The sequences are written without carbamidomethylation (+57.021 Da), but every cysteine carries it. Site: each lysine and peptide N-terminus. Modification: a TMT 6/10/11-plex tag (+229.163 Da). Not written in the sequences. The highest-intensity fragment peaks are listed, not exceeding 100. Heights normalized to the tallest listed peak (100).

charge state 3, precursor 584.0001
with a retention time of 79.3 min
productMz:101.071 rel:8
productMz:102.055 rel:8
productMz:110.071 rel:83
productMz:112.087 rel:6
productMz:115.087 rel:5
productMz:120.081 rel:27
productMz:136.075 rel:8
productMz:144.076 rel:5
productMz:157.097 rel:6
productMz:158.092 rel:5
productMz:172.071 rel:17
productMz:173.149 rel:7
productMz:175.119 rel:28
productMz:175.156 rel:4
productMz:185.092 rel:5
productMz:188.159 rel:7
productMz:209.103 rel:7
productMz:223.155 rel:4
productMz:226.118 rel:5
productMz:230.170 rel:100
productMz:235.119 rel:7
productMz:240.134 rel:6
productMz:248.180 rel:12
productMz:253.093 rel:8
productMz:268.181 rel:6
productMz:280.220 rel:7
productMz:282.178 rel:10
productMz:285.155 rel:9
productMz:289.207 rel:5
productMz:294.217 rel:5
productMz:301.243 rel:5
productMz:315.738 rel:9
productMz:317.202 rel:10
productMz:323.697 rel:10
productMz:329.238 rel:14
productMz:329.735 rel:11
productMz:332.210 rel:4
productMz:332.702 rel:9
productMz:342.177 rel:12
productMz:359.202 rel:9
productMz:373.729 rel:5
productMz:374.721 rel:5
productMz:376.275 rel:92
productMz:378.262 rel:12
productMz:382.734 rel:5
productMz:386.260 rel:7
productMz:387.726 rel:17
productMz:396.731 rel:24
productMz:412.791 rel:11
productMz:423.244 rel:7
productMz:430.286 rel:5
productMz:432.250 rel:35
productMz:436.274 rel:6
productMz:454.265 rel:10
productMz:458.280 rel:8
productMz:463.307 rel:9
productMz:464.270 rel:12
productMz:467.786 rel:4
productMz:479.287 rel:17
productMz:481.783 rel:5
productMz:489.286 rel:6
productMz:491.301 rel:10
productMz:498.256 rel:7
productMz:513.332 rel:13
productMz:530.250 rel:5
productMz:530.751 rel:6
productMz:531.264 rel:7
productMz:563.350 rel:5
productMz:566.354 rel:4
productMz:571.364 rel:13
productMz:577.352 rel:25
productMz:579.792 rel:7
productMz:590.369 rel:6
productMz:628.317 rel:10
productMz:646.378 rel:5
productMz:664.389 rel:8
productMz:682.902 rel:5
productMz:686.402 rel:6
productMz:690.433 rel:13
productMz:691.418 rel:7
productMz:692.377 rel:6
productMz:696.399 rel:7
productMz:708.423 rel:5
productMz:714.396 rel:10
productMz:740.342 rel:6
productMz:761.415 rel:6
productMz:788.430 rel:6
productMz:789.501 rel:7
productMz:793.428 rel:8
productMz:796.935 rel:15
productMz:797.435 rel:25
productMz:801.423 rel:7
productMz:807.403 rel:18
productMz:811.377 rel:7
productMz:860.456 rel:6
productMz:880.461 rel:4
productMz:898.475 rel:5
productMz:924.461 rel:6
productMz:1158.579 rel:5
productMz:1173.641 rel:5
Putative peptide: SFLSESGPKPSR
Chance of being right: 99%
PTMs: only the fixed ones
Formula: C72[13C]8H130N18[15N]2O23
Precursor error: -2.4 ppm
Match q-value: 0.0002
Precursor neutral mass: 1748.978 Da
Annotated peaks:
102.055 → immonium E
112.087 → immonium R-NH3
120.081 → immonium F
158.092 → y1-NH3+
175.119 → y1+
230.170 → intact tag
289.207 → a1+
317.202 → b1+
342.177 → y3-NH3+
359.202 → y3+
436.274 → a2+
464.270 → b2+
479.287 → y7++
577.352 → b3+
646.378 → b4-H2O+
664.389 → b4+
696.399 → b9++
793.428 → b5+
880.461 → b6+
1173.641 → y9+

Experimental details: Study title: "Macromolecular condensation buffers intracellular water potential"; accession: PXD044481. The origin of the sample is Mus musculus. The sample: material: primary lung fibroblasts; tmt channels: control, hypoosmotic, hyperosmotic, low temperature, high temperature (duplicates) mixed in one run. Enzymatic digestion was performed using trypsin. Spectra were acquired by HCD fragmentation; the instrument was Q Exactive.